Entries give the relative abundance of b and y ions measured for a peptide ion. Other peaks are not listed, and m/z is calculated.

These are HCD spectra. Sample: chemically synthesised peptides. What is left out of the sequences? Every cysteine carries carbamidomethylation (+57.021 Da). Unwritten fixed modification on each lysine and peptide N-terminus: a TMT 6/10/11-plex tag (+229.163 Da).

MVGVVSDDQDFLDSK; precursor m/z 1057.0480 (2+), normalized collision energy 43
m/z:361.2107; rel_int:100.0; annotation:b1,
m/z:376.2757; rel_int:30.0; annotation:y1,
m/z:460.2791; rel_int:43.0; annotation:b2,
m/z:463.3078; rel_int:76.0; annotation:y2,
m/z:517.3006; rel_int:84.0; annotation:b3,
m/z:578.3347; rel_int:13.0; annotation:y3,
m/z:616.3690; rel_int:42.0; annotation:b4,
m/z:691.4188; rel_int:4.0; annotation:y4,
m/z:715.4374; rel_int:15.0; annotation:b5,
m/z:838.4872; rel_int:13.0; annotation:y5,
m/z:917.4964; rel_int:4.0; annotation:b7,
m/z:1032.5233; rel_int:9.0; annotation:b8,
m/z:1275.6089; rel_int:6.0; annotation:b10

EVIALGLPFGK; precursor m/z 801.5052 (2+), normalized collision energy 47
m/z:359.2128; rel_int:100.0; annotation:b1,
m/z:376.2757; rel_int:10.0; annotation:y1,
m/z:433.2972; rel_int:24.0; annotation:y2,
m/z:458.2812; rel_int:72.0; annotation:b2,
m/z:571.3653; rel_int:46.0; annotation:b3,
m/z:580.3656; rel_int:8.0; annotation:y3,
m/z:642.4024; rel_int:39.0; annotation:b4,
m/z:677.4184; rel_int:34.0; annotation:y4,
m/z:755.4865; rel_int:10.0; annotation:b5,
m/z:790.5024; rel_int:2.0; annotation:y5,
m/z:812.5079; rel_int:14.0; annotation:b6,
m/z:847.5239; rel_int:3.0; annotation:y6,
m/z:925.5920; rel_int:1.0; annotation:b7

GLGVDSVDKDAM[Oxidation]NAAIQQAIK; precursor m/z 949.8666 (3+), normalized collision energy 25
m/z:376.2757; rel_int:66.7; annotation:y1,
m/z:671.3926; rel_int:66.7; annotation:b5,
m/z:722.9060; rel_int:100.0; annotation:b10^2,
m/z:816.5141; rel_int:33.3; annotation:y5,
m/z:924.4823; rel_int:33.3; annotation:b14^2,
m/z:938.5400; rel_int:66.7; annotation:y13^2,
m/z:960.0009; rel_int:33.3; annotation:b15^2,
m/z:972.5200; rel_int:33.3; annotation:b8,
m/z:1016.5429; rel_int:33.3; annotation:b16^2,
m/z:1089.1036; rel_int:33.3; annotation:y16^2

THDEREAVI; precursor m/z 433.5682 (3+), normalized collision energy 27
m/z:132.1019; rel_int:26.0; annotation:y1,
m/z:231.1703; rel_int:3.0; annotation:y2,
m/z:234.6420; rel_int:6.0; annotation:b2^2,
m/z:292.1555; rel_int:4.0; annotation:b3^2,
m/z:434.7274; rel_int:2.0; annotation:b5^2,
m/z:468.2768; rel_int:1.0; annotation:b2,
m/z:499.2487; rel_int:6.0; annotation:b6^2,
m/z:534.7672; rel_int:81.0; annotation:b7^2,
m/z:583.3038; rel_int:9.0; annotation:b3,
m/z:584.3014; rel_int:100.0; annotation:b8^2,
m/z:716.3937; rel_int:2.0; annotation:y6,
m/z:831.4207; rel_int:4.0; annotation:y7

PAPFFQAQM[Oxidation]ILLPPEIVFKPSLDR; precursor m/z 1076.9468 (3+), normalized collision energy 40
m/z:175.1190; rel_int:29.0; annotation:y1,
m/z:398.2601; rel_int:58.0; annotation:b2,
m/z:546.3242; rel_int:8.0; annotation:y7^2,
m/z:587.3148; rel_int:21.0; annotation:y5,
m/z:642.3813; rel_int:100.0; annotation:b4,
m/z:652.4004; rel_int:6.0; annotation:y9^2,
m/z:765.4481; rel_int:27.0; annotation:y11^2,
m/z:789.4497; rel_int:62.0; annotation:b5,
m/z:813.9745; rel_int:33.0; annotation:y12^2,
m/z:917.5082; rel_int:78.0; annotation:b6,
m/z:944.5726; rel_int:9.0; annotation:y6,
m/z:988.5453; rel_int:43.0; annotation:b7,
m/z:1091.6411; rel_int:18.0; annotation:y7,
m/z:1116.6040; rel_int:39.0; annotation:b8,
m/z:1190.7095; rel_int:15.0; annotation:y8,
m/z:1263.6394; rel_int:18.0; annotation:b9,
m/z:1303.7936; rel_int:17.0; annotation:y9,
m/z:1376.7234; rel_int:7.0; annotation:b10,
m/z:1432.8362; rel_int:9.0; annotation:y10,
m/z:1529.8889; rel_int:19.0; annotation:y11,
m/z:1626.9417; rel_int:49.0; annotation:y12,
m/z:1740.0258; rel_int:6.0; annotation:y13

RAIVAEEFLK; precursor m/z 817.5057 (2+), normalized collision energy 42
m/z:376.2757; rel_int:100.0; annotation:y1,
m/z:386.2713; rel_int:61.0; annotation:b1,
m/z:435.2740; rel_int:7.0; annotation:b6^2,
m/z:457.3084; rel_int:16.0; annotation:b2,
m/z:489.3598; rel_int:31.0; annotation:y2,
m/z:499.7953; rel_int:12.0; annotation:b7^2,
m/z:570.3925; rel_int:13.0; annotation:b3,
m/z:573.3295; rel_int:4.0; annotation:b8^2,
m/z:636.4282; rel_int:28.0; annotation:y3,
m/z:669.4609; rel_int:11.0; annotation:b4,
m/z:740.4980; rel_int:9.0; annotation:b5,
m/z:765.4708; rel_int:16.0; annotation:y4,
m/z:869.5406; rel_int:23.0; annotation:b6,
m/z:894.5134; rel_int:10.0; annotation:y5,
m/z:965.5505; rel_int:19.0; annotation:y6,
m/z:998.5832; rel_int:26.0; annotation:b7,
m/z:1064.6189; rel_int:8.0; annotation:y7,
m/z:1145.6516; rel_int:9.0; annotation:b8,
m/z:1177.7030; rel_int:4.0; annotation:y8,
m/z:1248.7401; rel_int:10.0; annotation:y9,
m/z:1258.7357; rel_int:8.0; annotation:b9

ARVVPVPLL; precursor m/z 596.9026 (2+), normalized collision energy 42
m/z:132.1019; rel_int:5.0; annotation:y1,
m/z:245.1860; rel_int:44.0; annotation:y2,
m/z:301.2073; rel_int:3.0; annotation:b1,
m/z:328.2263; rel_int:58.0; annotation:b4^2,
m/z:342.2387; rel_int:50.0; annotation:y3,
m/z:376.7527; rel_int:100.0; annotation:b5^2,
m/z:426.2869; rel_int:77.0; annotation:b6^2,
m/z:441.3072; rel_int:2.0; annotation:y4,
m/z:457.3084; rel_int:18.0; annotation:b2,
m/z:474.8132; rel_int:66.0; annotation:b7^2,
m/z:531.3553; rel_int:9.0; annotation:b8^2,
m/z:538.3599; rel_int:3.0; annotation:y5,
m/z:556.3768; rel_int:10.0; annotation:b3,
m/z:637.4283; rel_int:3.0; annotation:y6,
m/z:655.4453; rel_int:36.0; annotation:b4,
m/z:736.4968; rel_int:6.0; annotation:y7,
m/z:752.4980; rel_int:19.0; annotation:b5,
m/z:851.5665; rel_int:73.0; annotation:b6,
m/z:1061.7032; rel_int:2.0; annotation:b8

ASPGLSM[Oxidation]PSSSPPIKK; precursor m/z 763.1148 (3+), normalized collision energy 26
m/z:301.2073; rel_int:14.0; annotation:b1,
m/z:367.2704; rel_int:3.0; annotation:y2^2,
m/z:376.2757; rel_int:12.0; annotation:y1,
m/z:388.2393; rel_int:27.0; annotation:b2,
m/z:472.3389; rel_int:2.0; annotation:y4^2,
m/z:520.8652; rel_int:100.0; annotation:y5^2,
m/z:542.3136; rel_int:5.0; annotation:b4,
m/z:564.3813; rel_int:15.0; annotation:y6^2,
m/z:607.8973; rel_int:8.0; annotation:y7^2,
m/z:655.3976; rel_int:18.0; annotation:b5,
m/z:699.9397; rel_int:43.0; annotation:y9^2,
m/z:733.5336; rel_int:3.0; annotation:y2,
m/z:773.4574; rel_int:6.0; annotation:y10^2,
m/z:816.9734; rel_int:6.0; annotation:y11^2,
m/z:846.6177; rel_int:1.0; annotation:y3,
m/z:889.4651; rel_int:28.0; annotation:b7,
m/z:902.0261; rel_int:2.0; annotation:y13^2,
m/z:943.6705; rel_int:13.0; annotation:y4,
m/z:950.5526; rel_int:19.0; annotation:y14^2,
m/z:956.5344; rel_int:7.0; annotation:b15^2,
m/z:994.0685; rel_int:8.0; annotation:y15^2,
m/z:1040.7233; rel_int:35.0; annotation:y5,
m/z:1073.5498; rel_int:1.0; annotation:b9,
m/z:1127.7552; rel_int:6.0; annotation:y6,
m/z:1160.5819; rel_int:3.0; annotation:b10,
m/z:1214.7872; rel_int:4.0; annotation:y7,
m/z:1247.6139; rel_int:12.0; annotation:b11,
m/z:1301.8193; rel_int:2.0; annotation:y8,
m/z:1398.8721; rel_int:6.0; annotation:y9

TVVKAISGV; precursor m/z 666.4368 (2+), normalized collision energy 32
m/z:262.1397; rel_int:3.0; annotation:y3,
m/z:331.2179; rel_int:18.0; annotation:b1,
m/z:430.2863; rel_int:12.0; annotation:b2,
m/z:443.8099; rel_int:18.0; annotation:b4^2,
m/z:479.3285; rel_int:44.0; annotation:b5^2,
m/z:529.3547; rel_int:10.0; annotation:b3,
m/z:535.8705; rel_int:100.0; annotation:b6^2,
m/z:579.3865; rel_int:51.0; annotation:b7^2,
m/z:607.8973; rel_int:24.0; annotation:b8^2,
m/z:803.5188; rel_int:7.0; annotation:y6,
m/z:886.6126; rel_int:1.0; annotation:b4,
m/z:902.5872; rel_int:6.0; annotation:y7,
m/z:1001.6556; rel_int:7.0; annotation:y8,
m/z:1157.7659; rel_int:1.0; annotation:b7